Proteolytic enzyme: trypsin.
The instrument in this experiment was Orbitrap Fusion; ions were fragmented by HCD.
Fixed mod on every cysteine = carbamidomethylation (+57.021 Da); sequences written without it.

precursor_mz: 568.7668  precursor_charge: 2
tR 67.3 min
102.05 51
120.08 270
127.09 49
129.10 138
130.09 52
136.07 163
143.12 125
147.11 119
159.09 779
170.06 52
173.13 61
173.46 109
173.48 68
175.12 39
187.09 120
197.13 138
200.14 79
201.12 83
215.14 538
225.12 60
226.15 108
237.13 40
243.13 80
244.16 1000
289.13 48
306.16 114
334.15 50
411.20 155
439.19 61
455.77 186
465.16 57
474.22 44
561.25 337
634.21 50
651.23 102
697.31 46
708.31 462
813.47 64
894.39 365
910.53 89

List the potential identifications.
ELWFSDDPK 0.99

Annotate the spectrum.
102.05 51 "a1"
120.08 270 "imm(F)"
127.09 49 "n/a"
129.10 138 "y1-H2O"
130.09 52 "y1-NH3"
136.07 163 "n/a"
143.12 125 "n/a"
147.11 119 "y1"
159.09 779 "imm(W)"
170.06 52 "n/a"
173.13 61 "n/a"
173.46 109 "n/a"
173.48 68 "n/a"
175.12 39 "n/a"
187.09 120 "n/a"
197.13 138 "n/a"
200.14 79 "n/a"
201.12 83 "n/a"
215.14 538 "a2"
225.12 60 "b2-H2O"
226.15 108 "y2-H2O"
237.13 40 "n/a"
243.13 80 "b2"
244.16 1000 "y2"
289.13 48 "n/a"
306.16 114 "internal WF-CO"
334.15 50 "internal WF"
411.20 155 "b3-H2O"
439.19 61 "y7-NH3^2+"
455.77 186 "n/a"
465.16 57 "internal FSDD"
474.22 44 "y4"
561.25 337 "y5"
634.21 50 "n/a"
651.23 102 "n/a"
697.31 46 "n/a"
708.31 462 "y6"
813.47 64 "n/a"
894.39 365 "y7"
910.53 89 "n/a"

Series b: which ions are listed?
b2.

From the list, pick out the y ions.
y1, y2, y4, y5, y6 and y7.